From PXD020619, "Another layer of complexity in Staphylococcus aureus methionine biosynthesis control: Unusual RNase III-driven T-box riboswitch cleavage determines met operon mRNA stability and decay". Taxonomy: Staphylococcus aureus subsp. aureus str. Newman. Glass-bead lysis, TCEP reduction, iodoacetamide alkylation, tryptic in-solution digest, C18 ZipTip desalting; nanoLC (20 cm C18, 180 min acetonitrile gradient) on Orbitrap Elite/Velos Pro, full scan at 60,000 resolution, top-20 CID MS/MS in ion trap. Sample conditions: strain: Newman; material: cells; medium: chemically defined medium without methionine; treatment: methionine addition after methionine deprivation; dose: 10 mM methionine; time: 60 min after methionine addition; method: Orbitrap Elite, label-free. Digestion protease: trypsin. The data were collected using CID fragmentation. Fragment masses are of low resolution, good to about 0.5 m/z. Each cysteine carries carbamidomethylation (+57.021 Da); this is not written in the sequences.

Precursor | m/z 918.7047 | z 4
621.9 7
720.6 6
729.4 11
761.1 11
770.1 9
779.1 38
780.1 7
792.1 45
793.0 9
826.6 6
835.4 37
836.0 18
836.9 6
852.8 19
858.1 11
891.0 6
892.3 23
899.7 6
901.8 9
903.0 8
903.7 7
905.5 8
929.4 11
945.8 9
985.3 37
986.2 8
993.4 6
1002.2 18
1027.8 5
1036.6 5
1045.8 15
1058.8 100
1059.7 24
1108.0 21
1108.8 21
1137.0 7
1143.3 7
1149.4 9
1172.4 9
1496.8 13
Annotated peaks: 621.9 y10(2+), 792.1 y13(2+) +PEN, 835.4 y14(2+) +S, 892.3 y15(2+) +L, 985.3 y17(2+) +EG, 1058.8 y18(2+) +F, 1108.0 y19(2+) +V, 1172.4 y20(2+) +Q, 929.4 b8, 729.4 b13(2+), 779.1 b14(2+) +V, 852.8 b15(2+) +F, 945.8 b17(2+) +EG, 1002.2 b18(2+) +L, 1045.8 b19(2+) +S, 1036.6 b19-18(2+)
Candidates:
- NIESGHYQPTTTQVFEGLSPENLYQAHQLLEK: high
Formula: C163H247N43O54
Matched intensity: 64%
Bonds covered: 9 of 31
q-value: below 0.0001
Taxon: Staphylococcus aureus
Neutral mass: 3670.790 Da